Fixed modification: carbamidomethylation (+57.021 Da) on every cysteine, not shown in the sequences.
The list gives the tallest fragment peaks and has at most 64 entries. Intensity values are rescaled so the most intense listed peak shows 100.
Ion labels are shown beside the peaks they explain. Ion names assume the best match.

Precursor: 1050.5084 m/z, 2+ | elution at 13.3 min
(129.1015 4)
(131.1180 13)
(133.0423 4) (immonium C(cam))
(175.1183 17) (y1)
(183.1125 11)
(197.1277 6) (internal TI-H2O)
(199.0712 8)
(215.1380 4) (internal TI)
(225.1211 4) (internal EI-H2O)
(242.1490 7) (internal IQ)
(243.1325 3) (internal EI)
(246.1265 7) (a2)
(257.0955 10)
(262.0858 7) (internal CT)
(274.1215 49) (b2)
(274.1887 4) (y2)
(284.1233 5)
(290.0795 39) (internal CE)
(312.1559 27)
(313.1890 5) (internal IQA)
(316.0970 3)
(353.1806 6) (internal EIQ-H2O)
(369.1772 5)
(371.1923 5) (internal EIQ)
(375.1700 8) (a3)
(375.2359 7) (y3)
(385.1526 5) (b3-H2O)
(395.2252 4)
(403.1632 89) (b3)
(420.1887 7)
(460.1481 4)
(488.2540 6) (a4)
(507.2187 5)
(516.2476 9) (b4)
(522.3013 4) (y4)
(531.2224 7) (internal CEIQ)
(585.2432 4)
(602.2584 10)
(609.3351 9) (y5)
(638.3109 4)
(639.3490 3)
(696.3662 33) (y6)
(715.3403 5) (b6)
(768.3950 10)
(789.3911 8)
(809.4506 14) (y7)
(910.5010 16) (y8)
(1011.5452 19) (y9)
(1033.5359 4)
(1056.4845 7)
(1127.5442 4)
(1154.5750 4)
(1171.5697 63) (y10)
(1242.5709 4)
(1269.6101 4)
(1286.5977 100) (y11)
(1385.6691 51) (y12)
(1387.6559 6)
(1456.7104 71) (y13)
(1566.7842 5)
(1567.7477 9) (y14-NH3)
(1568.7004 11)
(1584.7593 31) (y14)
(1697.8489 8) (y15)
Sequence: ICEIQAVDCTTISSFTVR
Estimated probability: 0.99
Mods: only the fixed ones
Precursor error: -0.2 ppm
Intensity explained: 79%
Backbone bonds with an ion: 16 of 17
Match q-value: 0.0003
Stretches of unproven order: I1-C2

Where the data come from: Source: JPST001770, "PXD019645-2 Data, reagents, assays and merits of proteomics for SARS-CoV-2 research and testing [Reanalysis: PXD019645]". Digestion: trypsin. For these measurements the instrument was Orbitrap Fusion Lumos.